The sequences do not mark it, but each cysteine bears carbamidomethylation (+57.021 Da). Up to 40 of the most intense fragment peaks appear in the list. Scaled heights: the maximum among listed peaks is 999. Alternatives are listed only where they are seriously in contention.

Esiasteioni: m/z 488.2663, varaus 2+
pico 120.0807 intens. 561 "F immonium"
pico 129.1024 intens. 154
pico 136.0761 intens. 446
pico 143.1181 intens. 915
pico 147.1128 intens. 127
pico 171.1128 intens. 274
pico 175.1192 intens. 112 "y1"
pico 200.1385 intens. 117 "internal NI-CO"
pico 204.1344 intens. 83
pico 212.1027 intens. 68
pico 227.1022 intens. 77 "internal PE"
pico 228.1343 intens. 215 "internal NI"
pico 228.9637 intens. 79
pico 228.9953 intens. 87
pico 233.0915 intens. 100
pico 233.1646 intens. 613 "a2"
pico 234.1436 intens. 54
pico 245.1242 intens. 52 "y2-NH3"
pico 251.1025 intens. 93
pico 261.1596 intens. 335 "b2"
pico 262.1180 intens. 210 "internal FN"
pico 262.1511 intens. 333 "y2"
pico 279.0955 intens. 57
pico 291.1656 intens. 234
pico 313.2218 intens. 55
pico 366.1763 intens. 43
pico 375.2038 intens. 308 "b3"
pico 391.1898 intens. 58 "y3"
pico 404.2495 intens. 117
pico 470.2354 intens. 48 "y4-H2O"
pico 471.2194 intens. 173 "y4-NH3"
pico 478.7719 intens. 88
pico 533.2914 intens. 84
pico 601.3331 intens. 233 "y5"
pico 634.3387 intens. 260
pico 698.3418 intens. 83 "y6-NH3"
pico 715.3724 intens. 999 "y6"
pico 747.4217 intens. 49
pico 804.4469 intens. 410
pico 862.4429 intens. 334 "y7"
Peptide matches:
1. IFNIPESR	98%
Modified residues: none
Molecular formula: C44H70N12O13
Monoisotopic mass: 974.5185 Da
Mass error: -0.5 ppm
Matched intensity: 56%
Cleavages seen: 6 of 7
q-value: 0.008
Residues whose order the peaks leave open: I4-P5

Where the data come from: The sample: organism: Metallosphaera javensis and Candidatus Micrarchaeota ARM-1; material: whole cells; treatment: co-culture with symbiont ARM-1. Protein digestion was performed with trypsin. Precursors were fragmented using HCD; instrument: Orbitrap Exploris 480.